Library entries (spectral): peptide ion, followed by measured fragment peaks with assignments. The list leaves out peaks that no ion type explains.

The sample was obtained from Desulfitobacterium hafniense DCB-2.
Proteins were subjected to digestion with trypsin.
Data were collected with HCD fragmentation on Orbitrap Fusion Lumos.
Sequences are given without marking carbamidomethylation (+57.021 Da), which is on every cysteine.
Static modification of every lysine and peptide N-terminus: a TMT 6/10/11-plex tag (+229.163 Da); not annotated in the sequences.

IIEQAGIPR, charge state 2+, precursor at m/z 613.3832
* 102.056  6 "Imm-E"
* 158.094  7 "y1-NH3"
* 175.120  23 "y1"
* 230.172  100 "whole tag"
* 255.147  62 "y2-NH3"
* 272.174  35 "y2"
* 315.262  32 "a1"
* 343.257  58 "b1"
* 456.342  19 "b2"
* 585.387  22 "b3"
* 641.378  18 "y6"
* 713.447  19 "b4"
* 770.422  16 "y7"
* 784.484  17 "b5"
* 841.505  85 "b6"
* 883.506  43 "y8"
* 926.595  13 "a7"
* 954.589  18 "b7"
Match probability: 0.99

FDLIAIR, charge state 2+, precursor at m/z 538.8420
* 120.082  25 "Imm-F"
* 158.094  18 "y1-NH3"
* 175.121  94 "y1"
* 230.172  100 "whole tag"
* 271.179  19 "y2-NH3"
* 342.217  11 "y3-NH3"
* 349.247  8 "a1"
* 377.242  18 "b1"
* 492.270  95 "b2"
* 577.360  9 "a3"
* 585.413  68 "y5"
* 605.355  99 "b3"
* 690.444  11 "a4"
* 700.440  23 "y6"
* 718.440  74 "b4"
* 789.477  66 "b5"
Match probability: 0.99

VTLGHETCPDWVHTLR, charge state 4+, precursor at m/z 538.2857
* 102.056  9 "Imm-E"
* 110.072  91 "Imm-H"
* 133.044  13 "Imm-C(cam)"
* 159.093  58 "Imm-W"
* 175.121  27 "y1"
* 213.089  19 "int PD"
* 230.172  25 "whole tag"
* 239.116  12 "int HT"
* 254.656  11 "y4-H2O(2+)"
* 262.088  9 "int TC"
* 263.661  20 "y4(2+)"
* 288.206  9 "y2"
* 301.247  9 "a1"
* 329.242  16 "b1"
* 369.233  26 "b5(2+)"
* 373.121  17 "int CPD"
* 389.255  39 "y3"
* 399.170  7 "int PDW"
* 430.291  25 "b2"
* 433.755  32 "b6(2+)"
* 475.274  21 "b7-H2O(2+)"
* 484.280  22 "b7(2+)"
* 508.304  7 "y4-H2O"
* 509.288  8 "y4-NH3"
* 512.277  8 "y8(2+)"
* 526.315  84 "y4"
* 543.376  23 "b3"
* 555.290  15 "b8-H2O(2+)"
* 564.295  22 "b8(2+)"
* 600.398  100 "b4"
* 625.384  28 "y5"
* 661.330  11 "b10-H2O(2+)"
* 670.336  28 "b10(2+)"
* 709.462  8 "a5"
* 737.458  16 "b5"
* 811.464  26 "y6"
* 866.501  13 "b6"
* 926.492  12 "y7"
* 1023.545  30 "y8"
Match probability: 0.99

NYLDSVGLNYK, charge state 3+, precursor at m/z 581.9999
* 136.077  14 "Imm-Y"
* 143.119  23 "int GL-CO"
* 159.115  5 "int SV-CO"
* 171.115  6 "int GL"
* 187.110  2 "int SV"
* 228.137  4 "int LN"
* 229.121  2 "int LD"
* 230.173  36 "whole tag"
* 244.132  2 "int SVG"
* 285.159  4 "int GLN"
* 316.222  4 "a1"
* 344.218  27 "b1"
* 359.254  2 "y1-NH3"
* 376.281  90 "y1"
* 479.288  16 "a2"
* 507.283  68 "b2"
* 521.336  2 "y2-H2O"
* 539.346  68 "y2"
* 592.374  5 "a3"
* 620.369  30 "b3"
* 636.364  31 "y3-NH3"
* 653.391  63 "y3"
* 718.371  3 "b4-NH3"
* 735.397  100 "b4"
* 749.450  3 "y4-NH3"
* 766.476  7 "y4"
* 794.435  10 "a5"
* 804.419  35 "b5-H2O"
* 806.472  12 "y5-NH3"
* 822.430  72 "b5"
* 823.498  20 "y5"
* 893.505  9 "a6"
* 903.490  5 "b6-H2O"
* 921.500  11 "b6"
* 960.511  3 "b7-H2O"
* 978.522  41 "b7"
* 1091.608  2 "b8"
Match probability: 0.99